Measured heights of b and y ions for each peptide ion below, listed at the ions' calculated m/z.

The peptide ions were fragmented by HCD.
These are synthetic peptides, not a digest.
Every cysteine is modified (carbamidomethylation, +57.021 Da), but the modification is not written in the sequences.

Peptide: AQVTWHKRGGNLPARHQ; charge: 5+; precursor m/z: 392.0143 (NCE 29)
147.076 25 y(1)
200.103 22 b(2)
284.135 6 y(2)
304.667 36 y(5)++
361.209 3 y(6)++
369.204 3 y(10)+++
411.902 14 y(11)+++
440.236 17 y(3)
446.741 2 y(8)++
457.589 61 y(12)+++
475.252 9 y(9)++
511.274 34 y(4)
519.615 40 y(13)+++
553.302 58 y(10)++
586.320 2 y(15)+++
608.326 100 y(5)
617.350 33 y(11)++
685.879 38 y(12)++
721.410 2 y(6)
778.919 3 y(13)++
949.496 2 y(9)

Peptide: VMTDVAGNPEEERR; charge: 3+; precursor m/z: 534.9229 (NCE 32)
175.119 5 y(1)
231.116 10 b(2)
331.220 2 y(2)
332.164 1 b(3)
408.204 4 y(6)++
447.191 2 b(4)
460.263 1 y(3)
465.225 1 y(7)++
493.736 9 y(8)++
529.255 27 y(9)++
578.789 42 y(10)++
589.305 1 y(4)
636.302 24 y(11)++
686.826 100 y(12)++
752.346 21 y(13)++
815.401 2 y(6)

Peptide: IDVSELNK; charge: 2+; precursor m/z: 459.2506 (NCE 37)
147.113 30 y(1)
229.118 71 b(2)
261.156 100 y(2)
328.187 2 b(3)
374.240 51 y(3)
503.282 16 y(4)
544.261 7 b(5)
590.314 56 y(5)
689.383 37 y(6)
804.410 43 y(7)

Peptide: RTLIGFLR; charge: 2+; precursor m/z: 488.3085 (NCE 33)
175.119 100 y(1)
258.156 5 b(2)
271.176 16 b(5)++
288.203 8 y(2)
371.240 5 b(3)
484.324 9 b(4)
492.293 11 y(4)
541.346 20 b(5)
605.377 12 y(5)
688.414 47 b(6)
718.461 22 y(6)
801.498 29 b(7)
819.509 41 y(7)

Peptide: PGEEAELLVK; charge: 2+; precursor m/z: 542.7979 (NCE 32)
147.113 67 y(1)
155.081 63 b(2)
246.181 52 y(2)
284.124 50 b(3)
359.265 25 y(3)
413.167 37 b(4)
472.349 24 y(4)
484.204 15 b(5)
601.392 14 y(5)
613.246 35 b(6)
672.429 33 y(6)
726.330 54 b(7)
801.472 29 y(7)
839.415 26 b(8)
930.514 29 y(8)
938.483 4 b(9)
987.536 100 y(9)

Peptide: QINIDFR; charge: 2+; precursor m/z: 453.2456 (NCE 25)
175.119 6 y(1)
242.150 9 b(2)
322.187 100 y(2)
332.674 6 y(5)++
356.193 3 b(3)
389.216 2 y(6)++
437.214 73 y(3)
550.298 23 y(4)
664.341 87 y(5)
777.425 7 y(6)

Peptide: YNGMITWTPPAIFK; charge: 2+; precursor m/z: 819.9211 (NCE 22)
147.113 7 y(1)
278.114 12 b(2)
294.181 19 y(2)
335.135 20 b(3)
466.175 22 b(4)
579.260 21 b(5)
672.408 85 y(6)
680.307 6 b(6)
773.456 61 y(7)
866.387 13 b(7)
959.535 52 y(8)
967.434 16 b(8)
1060.583 100 y(9)
1173.667 42 y(10)
1345.661 6 b(12)
1361.729 6 y(12)

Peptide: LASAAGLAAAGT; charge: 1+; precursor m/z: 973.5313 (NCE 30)
185.128 9 b(2)
248.124 1 y(3)
272.160 8 b(3)
319.161 5 y(4)
343.198 16 b(4)
390.198 5 y(5)
414.235 26 b(5)
471.256 100 b(6)
503.282 5 y(6)
560.304 5 y(7)
584.340 62 b(7)
631.341 4 y(8)
655.377 69 b(8)
726.414 50 b(9)
797.452 15 b(10)
854.473 3 b(11)

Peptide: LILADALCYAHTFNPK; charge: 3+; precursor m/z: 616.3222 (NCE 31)
147.113 6 y(1)
227.175 100 b(2)
244.166 55 y(2)
340.259 11 b(3)
358.208 13 y(3)
372.195 8 y(6)++
411.297 1 b(4)
489.246 4 y(8)++
505.277 11 y(4)
569.261 25 y(9)++
597.361 1 b(6)
606.325 22 y(5)
625.803 18 y(10)++
661.322 27 y(11)++
718.835 35 y(12)++
743.383 30 y(6)
754.354 42 y(13)++
802.401 6 b(14)++
810.896 51 y(14)++
814.421 37 y(7)
867.438 4 y(15)++
977.484 43 y(8)
1137.515 46 y(9)
1250.599 8 y(10)
1321.636 3 y(11)
1436.663 4 y(12)

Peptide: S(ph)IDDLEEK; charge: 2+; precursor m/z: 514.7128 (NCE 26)
147.113 11 y(1)
276.155 10 y(2)
281.090 3 b(2)
374.672 1 y(6)++
405.198 7 y(3)
518.282 9 y(4)
633.309 16 y(5)
748.336 100 y(6)
861.420 6 y(7)

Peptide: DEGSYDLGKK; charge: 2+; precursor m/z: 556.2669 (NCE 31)
147.113 12 y(1)
245.077 48 b(2)
275.208 4 y(2)
302.098 13 b(3)
332.229 14 y(3)
389.130 6 b(4)
405.721 4 y(7)++
434.232 22 y(8)++
445.313 22 y(4)
498.753 9 y(9)++
560.340 15 y(5)
667.221 2 b(6)
723.404 25 y(6)
810.436 19 y(7)
867.457 100 y(8)

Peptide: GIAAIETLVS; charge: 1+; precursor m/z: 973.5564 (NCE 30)
171.113 6 b(2)
205.118 8 y(2)
242.150 35 b(3)
313.187 100 b(4)
426.271 49 b(5)
555.314 22 b(6)
656.361 59 b(7)
769.445 24 b(8)
868.514 13 b(9)